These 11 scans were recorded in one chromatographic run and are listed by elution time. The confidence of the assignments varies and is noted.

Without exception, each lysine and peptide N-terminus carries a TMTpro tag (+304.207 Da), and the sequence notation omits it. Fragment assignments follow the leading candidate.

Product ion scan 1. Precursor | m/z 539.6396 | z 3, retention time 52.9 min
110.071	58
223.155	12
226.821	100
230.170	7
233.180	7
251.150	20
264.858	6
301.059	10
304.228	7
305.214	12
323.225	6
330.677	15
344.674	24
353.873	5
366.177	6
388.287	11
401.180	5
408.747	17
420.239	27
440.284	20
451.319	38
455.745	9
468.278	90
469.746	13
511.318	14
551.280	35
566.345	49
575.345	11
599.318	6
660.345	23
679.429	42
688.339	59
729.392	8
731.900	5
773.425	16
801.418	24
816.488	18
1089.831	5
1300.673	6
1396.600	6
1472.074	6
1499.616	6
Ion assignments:
451.319: y1 +K
566.345: y2 +D
679.429: y3 +L
816.488: y4 +H
408.747: y4 2+
420.239: b1 +D
551.280: b2 +M
688.339: b3 +H
344.674: b3 2+
801.418: b4 +I
469.746: b5 2+ +H
660.345: a3
773.425: a4
223.155: internal HI-CO
251.150: internal HI
366.177: internal HLD
110.071: immonium H
305.214: cleaved tag
Interpretation: DMHIHLDK, probability 99%
Explained intensity: 57%
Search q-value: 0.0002
Measured neutral mass: 1615.897 Da

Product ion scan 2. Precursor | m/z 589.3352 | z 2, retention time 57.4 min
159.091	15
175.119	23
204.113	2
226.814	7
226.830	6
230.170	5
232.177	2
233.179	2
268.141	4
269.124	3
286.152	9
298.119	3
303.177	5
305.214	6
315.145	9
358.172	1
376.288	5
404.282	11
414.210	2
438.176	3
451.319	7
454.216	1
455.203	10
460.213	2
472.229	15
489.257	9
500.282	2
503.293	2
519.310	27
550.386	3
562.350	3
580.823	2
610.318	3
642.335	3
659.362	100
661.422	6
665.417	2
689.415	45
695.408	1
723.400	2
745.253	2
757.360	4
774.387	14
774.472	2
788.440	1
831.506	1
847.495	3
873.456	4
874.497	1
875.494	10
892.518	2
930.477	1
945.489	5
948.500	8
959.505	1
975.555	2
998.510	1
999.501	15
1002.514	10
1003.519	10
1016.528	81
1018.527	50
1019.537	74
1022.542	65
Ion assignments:
175.119: y1 +R
303.177: y2 +Q
489.257: y3 +W
659.362: y5 +AV
774.387: y6 +D
404.282: b1 +V
519.310: b2 +D
689.415: b4 +AV
875.494: b5 +W
286.152: y2-NH3
472.229: y3-NH3
642.335: y5-NH3
757.360: y6-NH3
376.288: a1
562.350: a3
661.422: a4
847.495: a5
580.823: prec-NH3 2+
315.145: internal WQ
414.210: internal VWQ
159.091: immonium W
305.214: cleaved tag
Interpretation: VDAVWQR, probability 95%
Explained intensity: 44%
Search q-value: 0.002
Measured neutral mass: 1176.656 Da

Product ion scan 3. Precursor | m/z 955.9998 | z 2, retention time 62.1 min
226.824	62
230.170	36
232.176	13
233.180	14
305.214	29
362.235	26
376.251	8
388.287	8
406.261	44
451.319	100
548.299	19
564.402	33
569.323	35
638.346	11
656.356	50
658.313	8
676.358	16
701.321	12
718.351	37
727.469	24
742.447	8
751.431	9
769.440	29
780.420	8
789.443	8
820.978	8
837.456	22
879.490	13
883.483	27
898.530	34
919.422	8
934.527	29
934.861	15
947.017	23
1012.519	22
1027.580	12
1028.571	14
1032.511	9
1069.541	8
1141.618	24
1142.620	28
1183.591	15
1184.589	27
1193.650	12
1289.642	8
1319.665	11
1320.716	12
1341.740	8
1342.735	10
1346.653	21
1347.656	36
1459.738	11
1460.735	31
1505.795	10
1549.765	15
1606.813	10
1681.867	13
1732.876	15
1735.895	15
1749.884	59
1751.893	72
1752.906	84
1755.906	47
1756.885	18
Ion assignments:
718.351: y6
919.422: y8 +SN
1032.511: y9 +L
1289.642: y12 +GTV
1549.765: y14 +PY
362.235: b1 +G
780.420: b5
879.490: b6 +V
1193.650: b9 +LSN
701.321: y6-NH3
305.214: cleaved tag
Interpretation: GPYGTVLSNPPYGER, probability 55% or GPYGTVISNPPYGER, probability 30%
Measured neutral mass: 1909.985 Da
Probable second peptide in the scan: TYSINEGNYIK [z=2] - y1 451.319, y2 564.402, b2 569.323, b3 656.356, y3 727.469, b4 769.440, b5 883.483, y5 898.530, y6 1027.580, b7 1069.541, y7 1141.618, b8 1183.591, y9 1341.740, b9 1346.653, b10 1459.738

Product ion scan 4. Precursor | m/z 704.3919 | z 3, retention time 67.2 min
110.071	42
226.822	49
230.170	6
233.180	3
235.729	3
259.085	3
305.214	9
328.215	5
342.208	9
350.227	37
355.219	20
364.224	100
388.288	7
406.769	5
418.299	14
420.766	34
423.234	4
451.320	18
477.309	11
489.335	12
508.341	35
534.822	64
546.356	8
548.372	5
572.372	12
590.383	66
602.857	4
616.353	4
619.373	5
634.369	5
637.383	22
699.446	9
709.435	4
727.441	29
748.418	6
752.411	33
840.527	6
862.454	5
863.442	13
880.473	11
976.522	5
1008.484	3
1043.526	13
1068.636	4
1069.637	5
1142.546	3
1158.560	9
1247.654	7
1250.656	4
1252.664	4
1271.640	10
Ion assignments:
451.320: y1 +K
508.341: y2 +G
637.383: y3 +E
752.411: y4 +D
880.473: y5 +Q
1043.526: y6 +Y
1158.560: y7 +D
1271.640: y8 +L
418.299: b1 +I
489.335: b2 +A
590.383: b3 +T
727.441: b4 +H
364.224: b4 2+
840.527: b5 +I
420.766: b5 2+
477.309: b6 2+ +L
1068.636: b7 +D
534.822: b7 2+
616.353: b8 2+ +Y
619.373: y3-H2O
862.454: y5-H2O
863.442: y5-NH3
572.372: b3-H2O
709.435: b4-H2O
355.219: b4-H2O 2+
699.446: a4
423.234: internal ATHI
110.071: immonium H
305.214: cleaved tag
1069.637: b7 isotope
Interpretation: IATHILDYQDEGK, probability 99%
Explained intensity: 78%
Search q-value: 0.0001
Measured neutral mass: 2110.154 Da

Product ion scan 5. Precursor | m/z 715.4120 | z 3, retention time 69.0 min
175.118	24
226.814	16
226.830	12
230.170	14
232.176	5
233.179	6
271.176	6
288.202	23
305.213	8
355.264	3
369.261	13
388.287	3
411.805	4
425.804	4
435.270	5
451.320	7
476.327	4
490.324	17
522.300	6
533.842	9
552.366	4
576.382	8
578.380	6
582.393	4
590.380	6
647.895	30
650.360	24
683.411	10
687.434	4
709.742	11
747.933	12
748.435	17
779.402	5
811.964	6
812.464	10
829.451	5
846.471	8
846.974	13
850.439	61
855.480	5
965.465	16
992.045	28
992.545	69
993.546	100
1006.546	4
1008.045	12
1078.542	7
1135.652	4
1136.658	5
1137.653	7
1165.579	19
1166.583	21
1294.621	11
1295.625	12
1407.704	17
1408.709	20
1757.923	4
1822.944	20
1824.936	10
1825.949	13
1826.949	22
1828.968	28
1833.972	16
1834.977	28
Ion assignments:
175.118: y1 +R
288.202: y2 +I
435.270: y3 +F
522.300: y4 +S
650.360: y5 +Q
779.402: y6 +E
850.439: y7 +A
965.465: y8 +D
1078.542: y9 +L
1165.579: y10 +S
1294.621: y11 +E
1407.704: y12 +L
369.261: b1 2+ +K
425.804: b2 2+ +L
490.324: b3 2+ +E
533.842: b4 2+ +S
590.380: b5 2+ +L
647.895: b6 2+ +D
683.411: b7 2+ +A
747.933: b8 2+ +E
811.964: b9 2+ +Q
855.480: b10 2+ +S
271.176: y2-NH3
846.471: b10-H2O 2+
846.974: b10-NH3 2+
305.213: cleaved tag
748.435: b8 2+ isotope
812.464: b9 2+ isotope
1166.583: y10 isotope
1295.625: y11 isotope
1408.709: y12 isotope
Interpretation: KLESLDAEQSFIR, probability 99%
Explained intensity: 48%
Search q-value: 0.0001
Measured neutral mass: 2143.214 Da

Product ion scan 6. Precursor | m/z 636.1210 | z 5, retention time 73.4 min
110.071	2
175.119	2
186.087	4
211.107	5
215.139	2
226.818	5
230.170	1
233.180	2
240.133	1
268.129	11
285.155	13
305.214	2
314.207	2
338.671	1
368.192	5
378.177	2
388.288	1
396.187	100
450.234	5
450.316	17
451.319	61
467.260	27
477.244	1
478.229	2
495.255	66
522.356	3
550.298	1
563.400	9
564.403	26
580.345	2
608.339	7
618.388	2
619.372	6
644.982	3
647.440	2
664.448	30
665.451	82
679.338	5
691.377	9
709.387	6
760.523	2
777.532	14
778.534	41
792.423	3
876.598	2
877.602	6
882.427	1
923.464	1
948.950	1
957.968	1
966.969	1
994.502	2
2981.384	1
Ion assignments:
175.119: y1 +R
338.671: y5 2+
396.187: y6 2+ +D
966.969: y16 2+
644.982: y16 3+
550.298: b2 +MN
679.338: b3 +E
792.423: b4 +L
923.464: b5 +M
994.502: b6 +A
957.968: y16-H2O 2+
110.071: immonium H
305.214: cleaved tag
Interpretation: MNELMALHTGQSLEQIERDTERDR, probability 90%
Explained intensity: 20%
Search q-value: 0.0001
Measured neutral mass: 3175.569 Da

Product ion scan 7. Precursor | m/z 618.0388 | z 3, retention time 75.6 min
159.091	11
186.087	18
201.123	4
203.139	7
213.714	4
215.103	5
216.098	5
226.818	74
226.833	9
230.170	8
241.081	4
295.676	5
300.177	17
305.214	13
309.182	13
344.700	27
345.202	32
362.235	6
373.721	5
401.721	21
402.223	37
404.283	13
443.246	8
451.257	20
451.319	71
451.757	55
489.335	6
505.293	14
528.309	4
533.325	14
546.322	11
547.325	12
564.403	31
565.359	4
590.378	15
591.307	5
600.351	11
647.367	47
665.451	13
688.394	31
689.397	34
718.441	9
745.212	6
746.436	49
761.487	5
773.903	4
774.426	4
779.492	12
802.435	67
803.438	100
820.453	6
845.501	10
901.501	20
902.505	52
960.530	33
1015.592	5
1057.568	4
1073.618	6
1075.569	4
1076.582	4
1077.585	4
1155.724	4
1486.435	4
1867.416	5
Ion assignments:
451.319: y1 +K
564.403: y2 +L
665.451: y3 +T
779.492: y4 +N
404.283: b1 +V
533.325: b2 +E
647.367: b4 +GG
746.436: b5 +V
845.501: b6 +V
960.530: b7 +D
1073.618: b8 +L
761.487: y4-H2O
718.441: a5
305.214: cleaved tag
Interpretation: VEGGVVDLNTLK, probability 99%
Explained intensity: 28%
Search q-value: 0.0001
Measured neutral mass: 1851.095 Da

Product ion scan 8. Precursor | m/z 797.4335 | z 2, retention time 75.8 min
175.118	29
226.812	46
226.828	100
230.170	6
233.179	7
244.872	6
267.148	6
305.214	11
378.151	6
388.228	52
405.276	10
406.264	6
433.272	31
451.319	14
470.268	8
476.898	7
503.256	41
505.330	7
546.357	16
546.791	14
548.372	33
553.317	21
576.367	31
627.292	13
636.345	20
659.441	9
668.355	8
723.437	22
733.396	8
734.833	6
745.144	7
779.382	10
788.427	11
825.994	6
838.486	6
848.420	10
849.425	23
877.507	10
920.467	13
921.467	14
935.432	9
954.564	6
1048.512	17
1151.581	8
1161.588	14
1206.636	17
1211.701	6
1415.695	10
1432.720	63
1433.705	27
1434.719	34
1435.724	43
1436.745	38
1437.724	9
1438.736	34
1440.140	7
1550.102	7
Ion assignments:
175.118: y1 +R
388.228: y4 +AAA
503.256: y5 +D
935.432: y9
1048.512: y10 +L
1161.588: y11 +I
433.272: b1 +Q
546.357: b2 +I
659.441: b3 +L
877.507: b5 +SM
1206.636: b8 +VDD
405.276: a1
788.427: prec-H2O 2+
305.214: cleaved tag
Interpretation: QILSMVDDAAAR, probability 99%
Explained intensity: 26%
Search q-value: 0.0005
Measured neutral mass: 1592.852 Da

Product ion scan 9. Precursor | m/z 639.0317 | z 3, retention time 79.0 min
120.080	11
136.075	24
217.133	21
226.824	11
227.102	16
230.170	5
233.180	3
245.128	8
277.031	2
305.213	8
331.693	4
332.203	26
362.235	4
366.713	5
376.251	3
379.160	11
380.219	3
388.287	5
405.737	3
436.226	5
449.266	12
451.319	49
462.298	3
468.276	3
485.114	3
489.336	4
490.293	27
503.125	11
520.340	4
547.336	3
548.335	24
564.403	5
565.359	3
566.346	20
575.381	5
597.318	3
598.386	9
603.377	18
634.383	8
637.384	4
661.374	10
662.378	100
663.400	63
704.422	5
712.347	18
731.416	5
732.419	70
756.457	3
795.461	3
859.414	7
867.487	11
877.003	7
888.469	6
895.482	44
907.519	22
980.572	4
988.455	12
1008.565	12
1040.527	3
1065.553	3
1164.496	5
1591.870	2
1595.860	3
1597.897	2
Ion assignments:
451.319: y1 +K
566.346: y2 +D
663.400: y3 +P
332.203: y3 2+
405.737: y4 2+ +F
907.519: y5 +P
362.235: b1 +G
490.293: b2 +Q
603.377: b3 +I
732.419: b4 +E
895.482: b5 +Y
1008.565: b6 +I
548.335: y2-H2O
462.298: a2
575.381: a3
704.422: a4
867.487: a5
980.572: a6
217.133: internal PF-CO
245.128: internal PF
120.080: immonium F
136.075: immonium Y
305.213: cleaved tag
Interpretation: GQIEYIPFPDK, probability 99%
Explained intensity: 59%
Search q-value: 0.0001
Measured neutral mass: 1914.073 Da

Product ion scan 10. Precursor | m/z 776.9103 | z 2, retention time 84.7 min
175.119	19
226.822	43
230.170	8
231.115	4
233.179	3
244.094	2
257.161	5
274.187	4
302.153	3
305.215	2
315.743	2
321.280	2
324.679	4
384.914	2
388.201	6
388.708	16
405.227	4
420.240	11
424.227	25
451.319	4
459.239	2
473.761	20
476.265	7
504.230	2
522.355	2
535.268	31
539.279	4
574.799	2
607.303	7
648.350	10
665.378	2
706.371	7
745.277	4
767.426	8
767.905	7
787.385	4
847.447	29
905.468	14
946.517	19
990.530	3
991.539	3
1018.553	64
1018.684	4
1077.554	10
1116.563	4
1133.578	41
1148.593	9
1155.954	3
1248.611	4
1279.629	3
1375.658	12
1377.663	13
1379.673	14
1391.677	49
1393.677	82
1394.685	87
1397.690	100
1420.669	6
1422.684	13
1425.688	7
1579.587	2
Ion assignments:
175.119: y1 +R
274.187: y2 +V
405.227: y3 +M
476.265: y4 +A
607.303: y5 +M
706.371: y6 +V
905.468: y8 +QA
1018.553: y9 +L
1133.578: y10 +D
420.240: b1 +D
535.268: b2 +D
648.350: b3 +L
847.447: b5 +QA
946.517: b6 +V
1077.554: b7 +M
1148.593: b8 +A
1279.629: b9 +M
257.161: y2-NH3
388.201: y3-NH3
459.239: y4-NH3
767.905: prec-H2O 2+
302.153: internal AVM
305.215: cleaved tag
Interpretation: DDLQAVMAMVR, probability 99%
Explained intensity: 36%
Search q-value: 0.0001
Measured neutral mass: 1551.806 Da

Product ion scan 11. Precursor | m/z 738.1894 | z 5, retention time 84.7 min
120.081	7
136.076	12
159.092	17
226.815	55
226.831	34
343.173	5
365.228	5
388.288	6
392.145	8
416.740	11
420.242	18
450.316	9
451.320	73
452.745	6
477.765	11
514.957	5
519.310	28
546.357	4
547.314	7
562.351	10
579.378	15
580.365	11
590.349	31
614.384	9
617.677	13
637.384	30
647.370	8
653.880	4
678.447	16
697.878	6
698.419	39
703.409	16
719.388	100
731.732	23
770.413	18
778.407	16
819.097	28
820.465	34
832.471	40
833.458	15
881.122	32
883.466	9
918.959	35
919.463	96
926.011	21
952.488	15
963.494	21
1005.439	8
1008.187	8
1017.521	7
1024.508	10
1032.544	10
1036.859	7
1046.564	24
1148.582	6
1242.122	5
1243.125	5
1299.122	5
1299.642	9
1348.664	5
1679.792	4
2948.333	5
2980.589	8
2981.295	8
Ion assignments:
451.320: y1 +K
580.365: y2 +E
637.384: y3 +G
477.765: y6 2+ +PGY
653.880: y9 2+ +RPV
703.409: y10 2+ +V
514.957: y11 3+ +H
820.465: y12 2+ +P
547.314: y12 3+
926.011: y14 2+ +PN
617.677: y14 3+
731.732: y17 3+ +ARD
819.097: y19 3+ +FD
881.122: y20 3+ +W
919.463: y21 3+ +D
952.488: y22 3+ +V
420.242: b1 +D
519.310: b2 +V
590.349: b3 +A
719.388: b4 +E
832.471: b5 +L
1046.564: b7 +VD
918.959: b13 2+
1024.508: b15 2+ +PN
1017.521: b24 3+
562.351: a3
343.173: internal DAR
120.081: immonium F
136.076: immonium Y
159.092: immonium W
Interpretation: DVAELVDWFDARDPNPHVRPVPGYGEK, probability 99%
Explained intensity: 65%
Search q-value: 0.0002
Measured neutral mass: 3685.911 Da

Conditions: Protease for the digest: trypsin. Instrument used: Orbitrap Fusion Lumos.